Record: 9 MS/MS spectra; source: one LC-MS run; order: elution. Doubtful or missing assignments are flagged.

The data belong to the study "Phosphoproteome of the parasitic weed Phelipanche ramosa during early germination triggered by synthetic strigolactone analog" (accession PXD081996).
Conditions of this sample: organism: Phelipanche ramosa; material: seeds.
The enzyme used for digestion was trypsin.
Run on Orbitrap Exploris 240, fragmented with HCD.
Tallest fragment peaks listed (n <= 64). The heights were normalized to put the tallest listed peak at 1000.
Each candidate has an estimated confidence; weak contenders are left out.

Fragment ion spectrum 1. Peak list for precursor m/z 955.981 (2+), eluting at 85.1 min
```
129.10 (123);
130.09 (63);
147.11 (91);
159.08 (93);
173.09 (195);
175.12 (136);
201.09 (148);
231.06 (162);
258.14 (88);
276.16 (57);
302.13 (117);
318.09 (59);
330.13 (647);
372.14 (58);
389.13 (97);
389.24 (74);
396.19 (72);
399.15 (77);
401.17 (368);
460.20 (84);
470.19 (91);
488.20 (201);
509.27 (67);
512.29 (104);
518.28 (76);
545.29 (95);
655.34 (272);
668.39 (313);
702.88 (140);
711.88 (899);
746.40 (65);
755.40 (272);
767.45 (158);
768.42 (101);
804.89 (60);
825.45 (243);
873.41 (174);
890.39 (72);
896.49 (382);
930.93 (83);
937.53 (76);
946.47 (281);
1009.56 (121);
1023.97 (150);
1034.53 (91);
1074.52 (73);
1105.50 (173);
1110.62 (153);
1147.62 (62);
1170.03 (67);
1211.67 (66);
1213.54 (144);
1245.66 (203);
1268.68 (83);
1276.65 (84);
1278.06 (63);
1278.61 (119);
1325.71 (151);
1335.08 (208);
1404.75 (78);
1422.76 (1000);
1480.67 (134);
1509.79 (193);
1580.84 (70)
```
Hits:
  DDVASPGGTTIAGIHELEK isolated at M+1, probability 0.99
Chemical formula: C81H132N22O31 | Bonds covered: 17 of 18 | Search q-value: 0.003 | Neutral mass: 1909.947 Da (M+1 peak)
Peak assignments: 1422.76 = y(14), 711.88 = y(14)(2+), 330.13 = b(3), 896.49 = y(8), 401.17 = b(4), 946.47 = parent-H2O(2+), 755.40 = y(15)(2+), 655.34 = y(5), 825.45 = y(7), 488.20 = b(5), 1509.79 = y(15), 231.06 = b(2), 1110.62 = y(10), 1325.71 = y(13), 702.88 = y(14)-H2O(2+), 129.10 = y(1)-H2O, 1009.56 = y(9), 302.13 = a(3), 768.42 = y(6), 159.08 = internal-AS, 147.11 = y(1), 470.19 = b(5)-H2O, 258.14 = y(2)-H2O, 460.20 = a(5), 1268.68 = y(12), 1404.75 = y(14)-H2O, 518.28 = y(4), 389.24 = y(3), 1580.84 = y(16), 1211.67 = y(11), 746.40 = y(15)-H2O(2+), 130.09 = y(1)-NH3, 276.16 = y(2)

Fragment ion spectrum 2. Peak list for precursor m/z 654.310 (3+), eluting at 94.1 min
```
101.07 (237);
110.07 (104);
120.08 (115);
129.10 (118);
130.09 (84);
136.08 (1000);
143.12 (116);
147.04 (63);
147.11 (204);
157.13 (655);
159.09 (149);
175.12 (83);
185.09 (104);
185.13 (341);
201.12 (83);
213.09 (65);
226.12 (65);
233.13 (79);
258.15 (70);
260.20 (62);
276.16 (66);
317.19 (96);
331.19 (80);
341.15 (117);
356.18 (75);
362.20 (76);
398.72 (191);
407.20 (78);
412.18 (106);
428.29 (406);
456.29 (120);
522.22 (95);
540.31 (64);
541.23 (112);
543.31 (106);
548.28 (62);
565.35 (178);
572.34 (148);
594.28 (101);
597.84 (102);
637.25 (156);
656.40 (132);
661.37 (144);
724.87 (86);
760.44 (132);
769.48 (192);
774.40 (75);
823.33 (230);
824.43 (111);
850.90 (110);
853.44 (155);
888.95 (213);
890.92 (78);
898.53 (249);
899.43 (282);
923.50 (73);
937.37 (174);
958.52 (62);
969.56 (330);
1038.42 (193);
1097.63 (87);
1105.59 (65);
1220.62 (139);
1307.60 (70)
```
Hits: unidentified
Neutral mass: 1959.908 Da

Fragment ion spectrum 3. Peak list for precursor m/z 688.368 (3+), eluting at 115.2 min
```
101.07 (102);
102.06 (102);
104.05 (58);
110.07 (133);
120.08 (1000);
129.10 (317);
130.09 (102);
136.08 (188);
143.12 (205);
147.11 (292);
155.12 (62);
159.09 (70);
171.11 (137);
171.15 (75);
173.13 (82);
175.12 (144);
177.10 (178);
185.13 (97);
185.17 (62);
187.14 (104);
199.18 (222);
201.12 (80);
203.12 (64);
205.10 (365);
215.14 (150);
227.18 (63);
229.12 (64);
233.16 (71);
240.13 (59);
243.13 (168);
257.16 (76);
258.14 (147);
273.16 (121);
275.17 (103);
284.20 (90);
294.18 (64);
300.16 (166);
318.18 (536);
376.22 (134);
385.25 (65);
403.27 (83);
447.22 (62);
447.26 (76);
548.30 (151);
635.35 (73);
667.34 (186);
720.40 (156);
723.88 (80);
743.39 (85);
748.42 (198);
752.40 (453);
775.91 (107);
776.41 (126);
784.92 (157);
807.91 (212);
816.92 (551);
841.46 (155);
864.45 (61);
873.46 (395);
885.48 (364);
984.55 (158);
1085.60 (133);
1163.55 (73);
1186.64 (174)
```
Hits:
  FGIVE[+14.0157]GLM[+15.9949]TTVHSITATQK, probability 0.50
  another sequence or form, probability 0.50
Neutral mass: 2062.082 Da
Peak assignments: 120.08 = immonium F, 318.18 = b(3), 752.40 = y(14)(2+), 873.46 = y(16)(2+), 205.10 = b(2), 885.48 = y(8), 129.10 = y(1)-H2O, 147.11 = y(1), 143.12 = internal-GI-CO, 748.42 = y(7), 667.34 = y(12)(2+), 177.10 = a(2), 1186.64 = y(11), 243.13 = internal-VE[+14.0157], 300.16 = internal-VE[+14.0157]G, 984.55 = y(9), 720.40 = y(14)-CH4SO(2+), 841.46 = y(16)-CH4SO(2+), 548.30 = y(5), 215.14 = internal-IT, 258.14 = y(2)-NH3, 171.11 = internal-GI, 376.22 = y(3), 1085.60 = y(10), 110.07 = immonium H, 187.14 = internal-IT-CO, 275.17 = y(2), 101.07 = immonium Q, 130.09 = y(1)-NH3, 743.39 = y(14)-H2O(2+), 173.13 = internal-TV-CO, 723.88 = y(13)(2+), 201.12 = internal-TV, 257.16 = y(2)-H2O, 447.26 = y(4), 864.45 = y(16)-H2O(2+), 104.05 = immonium M

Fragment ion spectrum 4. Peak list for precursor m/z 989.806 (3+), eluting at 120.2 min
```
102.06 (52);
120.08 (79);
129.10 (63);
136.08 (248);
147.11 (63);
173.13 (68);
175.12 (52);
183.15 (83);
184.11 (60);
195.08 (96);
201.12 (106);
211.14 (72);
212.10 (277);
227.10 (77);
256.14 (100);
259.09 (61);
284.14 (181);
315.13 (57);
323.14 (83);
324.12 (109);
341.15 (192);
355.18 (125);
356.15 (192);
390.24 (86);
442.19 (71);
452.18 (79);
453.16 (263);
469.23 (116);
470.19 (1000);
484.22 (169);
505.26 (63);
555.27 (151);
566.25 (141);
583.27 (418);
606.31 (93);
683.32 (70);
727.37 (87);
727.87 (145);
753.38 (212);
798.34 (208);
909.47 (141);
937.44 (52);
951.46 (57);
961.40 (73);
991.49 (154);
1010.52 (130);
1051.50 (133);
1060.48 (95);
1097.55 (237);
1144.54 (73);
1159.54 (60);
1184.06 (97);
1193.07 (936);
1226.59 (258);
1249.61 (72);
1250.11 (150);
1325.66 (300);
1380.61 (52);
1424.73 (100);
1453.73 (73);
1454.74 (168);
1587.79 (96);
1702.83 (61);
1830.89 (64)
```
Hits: no peptide assigned
Neutral mass: 2966.396 Da

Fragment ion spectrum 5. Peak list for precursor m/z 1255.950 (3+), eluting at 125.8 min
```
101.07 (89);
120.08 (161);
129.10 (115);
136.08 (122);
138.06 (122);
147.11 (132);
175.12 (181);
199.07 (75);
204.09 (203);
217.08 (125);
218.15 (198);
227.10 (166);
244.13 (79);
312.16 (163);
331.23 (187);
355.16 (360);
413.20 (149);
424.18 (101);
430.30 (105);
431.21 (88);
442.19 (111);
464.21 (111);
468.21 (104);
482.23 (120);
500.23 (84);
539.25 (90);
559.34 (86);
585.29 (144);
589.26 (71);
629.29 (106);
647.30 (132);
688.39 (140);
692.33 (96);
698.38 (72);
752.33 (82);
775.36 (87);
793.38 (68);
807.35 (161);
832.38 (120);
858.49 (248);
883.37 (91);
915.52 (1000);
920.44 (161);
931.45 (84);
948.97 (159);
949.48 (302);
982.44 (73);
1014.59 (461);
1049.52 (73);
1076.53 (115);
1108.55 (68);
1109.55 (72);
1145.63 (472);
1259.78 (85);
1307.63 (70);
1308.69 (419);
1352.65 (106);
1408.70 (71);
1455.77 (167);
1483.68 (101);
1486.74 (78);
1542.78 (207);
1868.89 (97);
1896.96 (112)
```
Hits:
  ESVNSFQGVLDGKYDDLPEQSFYMVGGIEEVIAK isolated at M+2, probability 0.90
  ESVN[+0.9840]SFQGVLDGKYDDLPEQSFYMVGGIEEVIAK isolated at M+1, probability 0.05
Chemical formula: C168H255N39O57S | Bonds covered: 17 of 33 | Neutral mass: 3764.828 Da (M+2 peak)
Peak assignments for the first candidate: 915.52 = y(9), 1145.63 = y(11), 1014.59 = y(10), 1308.69 = y(12), 355.16 = internal-PEQ, 949.48 = y(17)(2+) 13C, 858.49 = y(8), 1542.78 = y(14), 218.15 = y(2), 331.23 = y(3), 1455.77 = y(13), 227.10 = internal-PE, 120.08 = immonium F, 948.97 = y(17)(2+), 688.39 = y(6), 147.11 = y(1), 217.08 = b(2), 136.08 = immonium Y, 129.10 = y(1)-H2O, 1896.96 = y(17), 464.21 = internal-DGKY, 442.19 = internal-PEQS, 430.30 = y(4), 101.07 = immonium Q, 559.34 = y(5), 752.33 = internal-PEQSFY, 1486.74 = y(27)(2+), 199.07 = b(2)-H2O, 589.26 = internal-PEQSF, 1408.70 = y(25)(2+)

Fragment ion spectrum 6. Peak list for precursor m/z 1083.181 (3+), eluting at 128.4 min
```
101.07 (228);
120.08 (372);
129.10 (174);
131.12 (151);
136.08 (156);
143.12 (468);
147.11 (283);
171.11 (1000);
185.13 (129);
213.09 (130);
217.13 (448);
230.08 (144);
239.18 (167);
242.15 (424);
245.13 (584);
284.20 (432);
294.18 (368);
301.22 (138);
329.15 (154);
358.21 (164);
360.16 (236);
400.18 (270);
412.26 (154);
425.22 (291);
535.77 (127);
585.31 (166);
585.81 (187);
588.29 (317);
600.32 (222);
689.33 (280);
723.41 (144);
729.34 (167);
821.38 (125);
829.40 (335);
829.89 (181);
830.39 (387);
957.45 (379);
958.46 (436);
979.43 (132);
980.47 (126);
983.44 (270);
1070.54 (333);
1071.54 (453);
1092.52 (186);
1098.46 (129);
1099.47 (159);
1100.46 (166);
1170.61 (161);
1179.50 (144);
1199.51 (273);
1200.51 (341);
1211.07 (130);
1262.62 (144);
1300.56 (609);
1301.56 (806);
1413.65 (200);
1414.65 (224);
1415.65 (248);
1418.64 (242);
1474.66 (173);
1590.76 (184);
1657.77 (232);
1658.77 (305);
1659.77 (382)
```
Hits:
  VALQSDDVELVAVNDPFITTDYMTYMFK with a sodium ion in place of a proton (+21.982 Da); the site is not settled, probability 0.90
Neutral mass: 3246.521 Da
Peak assignments: 171.11 = b(2), 1301.56 = y(10) 13C, 1300.56 = y(10), 245.13 = internal-PF, 143.12 = a(2), 217.13 = internal-PF-CO, 958.46 = b(9) 13C, 284.20 = b(3), 242.15 = internal-LQ, 1659.77 = y(13) 13C2, 957.45 = b(9), 120.08 = immonium F, 294.18 = y(2), 1200.51 = y(9) 13C, 1070.54 = b(10), 588.29 = y(4), 1658.77 = y(13) 13C, 425.22 = y(3), 147.11 = y(1), 689.33 = y(5), 1199.51 = y(9), 983.44 = y(7), 1415.65 = y(11) 13C2, 1418.64 = y(24)(2+), 1657.77 = y(13), 101.07 = immonium Q, 1414.65 = y(11) 13C, 1413.65 = y(11), 1590.76 = b(15), 129.10 = y(1)-H2O, 729.34 = b(7), 1100.46 = y(8) 13C2, 358.21 = internal-PFI, 1099.47 = y(8) 13C, 136.08 = immonium Y, 412.26 = b(4), 185.13 = internal-AL, 1098.46 = y(8)

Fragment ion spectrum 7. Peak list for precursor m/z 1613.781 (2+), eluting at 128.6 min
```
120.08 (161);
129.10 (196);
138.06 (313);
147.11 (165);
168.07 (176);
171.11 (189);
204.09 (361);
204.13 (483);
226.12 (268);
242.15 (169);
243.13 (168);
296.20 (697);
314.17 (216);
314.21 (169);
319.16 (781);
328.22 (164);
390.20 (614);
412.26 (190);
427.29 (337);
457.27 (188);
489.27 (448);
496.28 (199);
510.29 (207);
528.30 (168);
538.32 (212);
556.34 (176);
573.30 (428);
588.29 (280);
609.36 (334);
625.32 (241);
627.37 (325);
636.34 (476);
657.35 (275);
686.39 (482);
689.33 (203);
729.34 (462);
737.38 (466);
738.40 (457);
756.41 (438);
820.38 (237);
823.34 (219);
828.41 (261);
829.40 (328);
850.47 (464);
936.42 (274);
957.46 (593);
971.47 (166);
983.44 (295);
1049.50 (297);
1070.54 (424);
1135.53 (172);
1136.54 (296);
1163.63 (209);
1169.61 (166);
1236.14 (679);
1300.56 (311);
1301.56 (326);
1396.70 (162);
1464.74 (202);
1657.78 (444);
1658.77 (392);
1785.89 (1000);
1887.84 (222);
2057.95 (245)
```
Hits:
  VALQSDDVELVAVNDPFITTDYMTYMFK isolated at M+1, probability 0.60
  VALQSDDVELVAVN[+0.9840]DPFITTDYMTYMFK, probability 0.35
Neutral mass: 3225.547 Da (M+1 peak)
Peak assignments for the first candidate: 957.46 = b(9), 729.34 = b(7), 1070.54 = b(10), 1301.56 = y(10) 13C, 1300.56 = y(10), 983.44 = y(7), 588.29 = y(4), 828.41 = b(8), 820.38 = y(6), 689.33 = y(5), 129.10 = y(1)-H2O, 412.26 = b(4), 171.11 = b(2), 1169.61 = b(11), 147.11 = y(1), 120.08 = immonium F

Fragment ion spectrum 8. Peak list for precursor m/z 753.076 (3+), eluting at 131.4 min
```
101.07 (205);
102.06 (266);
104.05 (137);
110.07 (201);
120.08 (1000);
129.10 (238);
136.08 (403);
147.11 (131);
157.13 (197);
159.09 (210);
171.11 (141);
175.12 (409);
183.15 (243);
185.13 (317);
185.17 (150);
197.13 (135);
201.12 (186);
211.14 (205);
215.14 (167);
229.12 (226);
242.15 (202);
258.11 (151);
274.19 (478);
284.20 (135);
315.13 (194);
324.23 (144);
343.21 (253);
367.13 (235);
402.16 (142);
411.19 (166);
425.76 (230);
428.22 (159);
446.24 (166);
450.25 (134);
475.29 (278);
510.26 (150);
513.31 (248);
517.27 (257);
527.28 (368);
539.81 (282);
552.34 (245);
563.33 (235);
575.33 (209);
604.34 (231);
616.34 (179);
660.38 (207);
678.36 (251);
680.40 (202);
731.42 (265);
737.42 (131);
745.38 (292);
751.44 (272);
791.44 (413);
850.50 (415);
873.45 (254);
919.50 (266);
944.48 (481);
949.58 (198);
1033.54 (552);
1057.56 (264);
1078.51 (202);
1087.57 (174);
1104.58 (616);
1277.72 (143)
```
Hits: no reliable match
Neutral mass: 2256.206 Da

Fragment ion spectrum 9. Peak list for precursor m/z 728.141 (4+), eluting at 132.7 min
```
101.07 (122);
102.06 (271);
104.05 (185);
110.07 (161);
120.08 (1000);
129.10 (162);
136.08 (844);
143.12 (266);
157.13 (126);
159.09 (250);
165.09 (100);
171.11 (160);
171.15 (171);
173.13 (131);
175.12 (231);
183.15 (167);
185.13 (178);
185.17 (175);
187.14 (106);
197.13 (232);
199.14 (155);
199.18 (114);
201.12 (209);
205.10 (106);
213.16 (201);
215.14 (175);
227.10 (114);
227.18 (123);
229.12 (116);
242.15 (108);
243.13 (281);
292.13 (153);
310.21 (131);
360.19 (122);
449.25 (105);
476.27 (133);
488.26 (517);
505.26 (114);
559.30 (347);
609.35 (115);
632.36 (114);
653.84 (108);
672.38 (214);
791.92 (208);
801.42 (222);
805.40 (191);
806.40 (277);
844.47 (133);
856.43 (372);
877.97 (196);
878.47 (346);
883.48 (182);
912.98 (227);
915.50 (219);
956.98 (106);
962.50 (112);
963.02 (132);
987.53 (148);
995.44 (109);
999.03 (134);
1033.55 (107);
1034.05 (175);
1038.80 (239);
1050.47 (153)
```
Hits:
  VGSGAPVYLAAVLEYLAAEVLELAGNAAR and a sodium ion in place of a proton (+21.982 Da), position not fixed by the fragments, probability 0.40
  another sequence or form, probability 0.60
Neutral mass: 2908.535 Da
Peak assignments: 136.08 = immonium Y, 488.26 = y(5), 856.43 = y(16)(2+), 559.30 = y(6), 102.06 = immonium E, 175.12 = y(1), 912.98 = y(17)(2+), 801.42 = y(8), 915.50 = b(10), 672.38 = y(7), 791.92 = y(15)(2+), 1034.05 = y(20)(2+) 13C, 129.10 = a(2), 844.47 = b(9), 360.19 = internal-PVY, 505.26 = internal-VLEY, 962.50 = y(18)(2+), 242.15 = internal-AAV, 653.84 = y(13)(2+), 1033.55 = y(20)(2+), 449.25 = y(9)-NH3(2+)